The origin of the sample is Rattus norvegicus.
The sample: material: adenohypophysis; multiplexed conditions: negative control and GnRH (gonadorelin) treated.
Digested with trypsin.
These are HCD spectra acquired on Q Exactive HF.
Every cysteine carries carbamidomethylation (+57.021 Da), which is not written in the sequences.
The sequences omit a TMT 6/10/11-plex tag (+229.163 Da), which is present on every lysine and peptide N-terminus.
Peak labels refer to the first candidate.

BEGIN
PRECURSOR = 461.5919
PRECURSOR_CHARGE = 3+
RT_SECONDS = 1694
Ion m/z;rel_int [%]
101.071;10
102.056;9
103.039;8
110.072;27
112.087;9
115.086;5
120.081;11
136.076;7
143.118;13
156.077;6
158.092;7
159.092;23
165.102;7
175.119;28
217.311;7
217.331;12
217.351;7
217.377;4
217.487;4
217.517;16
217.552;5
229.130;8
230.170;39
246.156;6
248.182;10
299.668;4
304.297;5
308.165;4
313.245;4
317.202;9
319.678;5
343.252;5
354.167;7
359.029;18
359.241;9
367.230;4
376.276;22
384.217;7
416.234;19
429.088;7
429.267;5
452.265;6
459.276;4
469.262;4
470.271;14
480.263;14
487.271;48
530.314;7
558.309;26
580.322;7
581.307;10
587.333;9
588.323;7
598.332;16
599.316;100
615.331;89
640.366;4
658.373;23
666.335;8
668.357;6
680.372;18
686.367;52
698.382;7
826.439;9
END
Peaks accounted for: 175.119 [y1] | 246.156 [y2] | 359.241 [y3] | 470.271 [y4] | 598.332 [y5] | 299.668 [y5^2] | 416.234 [b2] | 487.271 [b3] | 558.309 [b4] | 615.331 [b5] | 686.367 [b6] | 158.092 [y1-NH3] | 229.130 [y2-NH3] | 452.265 [y4-H2O] | 580.322 [y5-H2O] | 581.307 [y5-NH3] | 680.372 [y6-NH3] | 469.262 [b3-H2O] | 668.357 [b6-H2O] | 459.276 [a3] | 530.314 [a4] | 587.333 [a5] | 658.373 [a6] | 101.071 [imm. Q] | 102.056 [imm. E] | 112.087 [imm. R-NH3] | 230.170 [cleaved tag]
ID: GEAAGAVQE(-18.01)LAR
Conf.: 0.90
Chemical formula: C56[13C]4H100N17[15N]O19 | Theoretical neutral mass: 1381.7517 Da | Precursor mass error: +1.6 ppm | Intensity explained: 54% | Bonds covered: 10 of 11 | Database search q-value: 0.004 | From protein: ProSAAS (Pcsk1n, Q9QXU9) | Species: Rattus norvegicus | Precursor neutral mass: 1381.754 Da